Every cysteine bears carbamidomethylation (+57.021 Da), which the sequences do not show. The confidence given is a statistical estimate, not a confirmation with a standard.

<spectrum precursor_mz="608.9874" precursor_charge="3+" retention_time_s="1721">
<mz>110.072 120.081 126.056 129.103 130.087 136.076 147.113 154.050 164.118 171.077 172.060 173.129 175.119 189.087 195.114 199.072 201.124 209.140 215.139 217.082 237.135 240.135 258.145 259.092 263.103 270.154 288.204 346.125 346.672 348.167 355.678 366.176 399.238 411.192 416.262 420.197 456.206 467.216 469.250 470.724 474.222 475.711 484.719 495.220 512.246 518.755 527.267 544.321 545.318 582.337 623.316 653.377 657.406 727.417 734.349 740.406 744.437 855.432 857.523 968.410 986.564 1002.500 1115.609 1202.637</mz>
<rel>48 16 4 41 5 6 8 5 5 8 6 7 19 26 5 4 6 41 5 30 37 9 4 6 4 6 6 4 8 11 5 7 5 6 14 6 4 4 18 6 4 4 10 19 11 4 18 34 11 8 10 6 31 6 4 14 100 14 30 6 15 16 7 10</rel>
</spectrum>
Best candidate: HVEEKSEEISLQQLR
Chance of being right: 99%
Mods: none
Formula: C77H129N23O28
Error: +1.4 ppm
Explained intensity: 69%
Neutral mass: 1823.940 Da
Stretches of unproven order: H1-V2
Annotated peaks: 175.119 (y1), 288.204 (y2), 416.262 (y3), 544.321 (y4), 657.406 (y5), 744.437 (y6), 857.523 (y7), 986.564 (y8), 1115.609 (y9), 1202.637 (y10), 237.135 (b2), 366.176 (b3), 495.220 (b4), 623.316 (b5), 355.678 (b6++), 420.197 (b7++), 484.719 (b8++), 399.238 (y3-NH3), 727.417 (y6-NH3), 348.167 (b3-H2O), 346.672 (b6-H2O++), 411.192 (b7-H2O++), 475.711 (b8-H2O++), 209.140 (a2), 173.129 (int IS-CO), 189.087 (int SE-CO), 199.072 (int SE-H2O), 201.124 (int IS), 217.082 (int SE), 240.135 (int EK-H2O), 258.145 (int EK), 259.092 (int EE), 346.125 (int SEE), 474.222 (int EEKS), 110.072 (imm. H)

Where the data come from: Sample conditions: run type: standard. These are HCD spectra. Origin: chemical peptide synthesis.